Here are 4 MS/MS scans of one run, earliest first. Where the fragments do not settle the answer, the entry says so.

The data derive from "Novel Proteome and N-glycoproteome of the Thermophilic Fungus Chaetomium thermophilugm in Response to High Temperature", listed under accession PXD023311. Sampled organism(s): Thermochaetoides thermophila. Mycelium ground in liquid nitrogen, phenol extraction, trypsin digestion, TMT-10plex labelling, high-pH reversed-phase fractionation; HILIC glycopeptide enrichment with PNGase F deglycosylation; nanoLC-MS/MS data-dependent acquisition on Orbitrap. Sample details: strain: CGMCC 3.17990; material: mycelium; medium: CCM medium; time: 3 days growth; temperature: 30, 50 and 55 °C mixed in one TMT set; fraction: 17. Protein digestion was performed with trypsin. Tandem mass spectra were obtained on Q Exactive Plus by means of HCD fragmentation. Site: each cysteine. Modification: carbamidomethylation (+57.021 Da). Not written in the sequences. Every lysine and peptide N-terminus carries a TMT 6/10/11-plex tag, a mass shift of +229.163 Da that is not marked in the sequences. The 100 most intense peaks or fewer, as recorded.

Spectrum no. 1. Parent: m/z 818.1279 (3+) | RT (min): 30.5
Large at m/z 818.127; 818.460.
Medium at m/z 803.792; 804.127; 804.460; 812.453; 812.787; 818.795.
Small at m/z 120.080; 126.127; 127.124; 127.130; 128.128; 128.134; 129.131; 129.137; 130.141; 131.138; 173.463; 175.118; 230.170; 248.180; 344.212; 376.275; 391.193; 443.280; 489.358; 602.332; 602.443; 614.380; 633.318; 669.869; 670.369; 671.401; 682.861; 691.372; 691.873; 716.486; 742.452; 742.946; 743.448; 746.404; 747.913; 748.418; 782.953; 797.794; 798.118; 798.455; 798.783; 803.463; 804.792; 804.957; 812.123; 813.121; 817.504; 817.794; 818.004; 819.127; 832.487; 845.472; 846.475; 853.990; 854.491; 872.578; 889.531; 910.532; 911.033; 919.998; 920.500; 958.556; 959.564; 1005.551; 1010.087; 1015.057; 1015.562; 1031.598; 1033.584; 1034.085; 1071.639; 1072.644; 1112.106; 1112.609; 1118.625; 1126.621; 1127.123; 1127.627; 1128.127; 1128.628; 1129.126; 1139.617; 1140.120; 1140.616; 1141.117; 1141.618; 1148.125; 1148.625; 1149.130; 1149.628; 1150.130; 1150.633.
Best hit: unknown

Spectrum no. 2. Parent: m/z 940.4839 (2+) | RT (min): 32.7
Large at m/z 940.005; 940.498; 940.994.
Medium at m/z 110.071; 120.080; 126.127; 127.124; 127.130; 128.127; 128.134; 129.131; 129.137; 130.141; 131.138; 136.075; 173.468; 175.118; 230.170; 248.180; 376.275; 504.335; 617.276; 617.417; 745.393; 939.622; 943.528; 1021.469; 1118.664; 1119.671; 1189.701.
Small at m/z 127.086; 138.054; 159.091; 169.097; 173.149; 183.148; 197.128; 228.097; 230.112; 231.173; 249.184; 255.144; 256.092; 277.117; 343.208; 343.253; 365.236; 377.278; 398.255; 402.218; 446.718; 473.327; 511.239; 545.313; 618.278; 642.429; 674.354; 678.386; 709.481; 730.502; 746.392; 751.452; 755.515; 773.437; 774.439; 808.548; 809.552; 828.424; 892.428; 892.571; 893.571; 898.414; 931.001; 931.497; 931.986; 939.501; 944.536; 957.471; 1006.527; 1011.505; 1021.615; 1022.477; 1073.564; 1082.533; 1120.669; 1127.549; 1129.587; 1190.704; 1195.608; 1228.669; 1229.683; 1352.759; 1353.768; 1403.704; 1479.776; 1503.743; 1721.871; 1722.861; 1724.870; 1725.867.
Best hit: GDYFGELALLNDAPR, probability 65%
Fragment ions:
120.080 immonium F
126.127 reporter ion
127.124 reporter ion
127.130 reporter ion
128.127 reporter ion
128.134 reporter ion
129.131 reporter ion
129.137 reporter ion
130.141 reporter ion
131.138 reporter ion
136.075 immonium Y
175.118 y1
230.170 cleaved tag
231.173 cleaved tag M+1
255.144 y2-NH3
343.208 y3
402.218 b2
898.414 b6
1011.505 b7
1082.533 b8
1195.608 b9

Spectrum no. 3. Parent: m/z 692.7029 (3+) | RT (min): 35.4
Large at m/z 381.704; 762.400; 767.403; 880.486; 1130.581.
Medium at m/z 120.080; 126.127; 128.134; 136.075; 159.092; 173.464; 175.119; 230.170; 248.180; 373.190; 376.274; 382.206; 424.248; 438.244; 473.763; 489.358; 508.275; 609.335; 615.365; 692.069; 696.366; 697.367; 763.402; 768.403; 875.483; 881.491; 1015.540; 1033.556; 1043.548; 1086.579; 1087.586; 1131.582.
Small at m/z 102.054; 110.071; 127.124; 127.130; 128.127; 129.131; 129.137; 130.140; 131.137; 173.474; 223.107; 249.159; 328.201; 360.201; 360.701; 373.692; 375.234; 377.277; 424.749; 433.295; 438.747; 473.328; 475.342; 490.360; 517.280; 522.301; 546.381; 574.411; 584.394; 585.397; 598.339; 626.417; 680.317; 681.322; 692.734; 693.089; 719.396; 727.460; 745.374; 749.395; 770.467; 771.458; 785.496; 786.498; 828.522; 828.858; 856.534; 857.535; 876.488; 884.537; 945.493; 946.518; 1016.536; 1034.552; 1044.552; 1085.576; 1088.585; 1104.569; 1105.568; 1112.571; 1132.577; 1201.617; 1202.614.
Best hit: none found

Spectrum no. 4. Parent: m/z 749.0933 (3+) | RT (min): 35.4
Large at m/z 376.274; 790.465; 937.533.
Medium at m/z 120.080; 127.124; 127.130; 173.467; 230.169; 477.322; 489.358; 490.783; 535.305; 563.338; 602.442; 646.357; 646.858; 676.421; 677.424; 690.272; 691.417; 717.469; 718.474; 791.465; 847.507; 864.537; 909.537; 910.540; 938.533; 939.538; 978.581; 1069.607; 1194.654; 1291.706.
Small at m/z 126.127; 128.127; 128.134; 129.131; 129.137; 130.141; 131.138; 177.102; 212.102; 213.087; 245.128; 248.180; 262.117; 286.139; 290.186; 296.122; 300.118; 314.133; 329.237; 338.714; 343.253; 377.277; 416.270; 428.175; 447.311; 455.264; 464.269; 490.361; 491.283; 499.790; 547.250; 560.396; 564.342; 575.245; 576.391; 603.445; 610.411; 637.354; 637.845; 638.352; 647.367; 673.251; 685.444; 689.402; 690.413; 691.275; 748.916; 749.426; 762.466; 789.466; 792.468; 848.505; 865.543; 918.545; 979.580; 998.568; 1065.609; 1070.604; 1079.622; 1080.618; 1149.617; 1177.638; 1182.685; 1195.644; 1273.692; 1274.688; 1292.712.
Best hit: unknown